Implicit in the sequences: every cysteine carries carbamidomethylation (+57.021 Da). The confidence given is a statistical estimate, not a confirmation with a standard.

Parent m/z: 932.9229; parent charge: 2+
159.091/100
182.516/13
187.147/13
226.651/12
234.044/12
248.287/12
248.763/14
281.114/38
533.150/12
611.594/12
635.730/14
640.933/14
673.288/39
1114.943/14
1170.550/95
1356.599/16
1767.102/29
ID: DLSHGYPSAIEWVEFD, 90%
Formula: C86H117N19O28
Mass error: -0.2 ppm
Explained intensity: 63%
Bonds covered: 4 of 15
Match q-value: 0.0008
Species: Caenorhabditis elegans
Observed mass: 1863.831 Da
Cleavage: one end was not made by the enzyme
Ion assignments: 159.091 [Imm-W], 1170.550 [b11], 673.288 [b6], 281.114 [y2], 1356.599 [b12]

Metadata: This one is from Caenorhabditis elegans. Experimental condition: material: whole worm lysate, RNA bait pulldown; time: gravid adult; medium: NGM plates with E. coli HB101. Cleaved with trypsin. The data come from Q Exactive. The software merged each recognised isotope cluster into one peak at charge 1.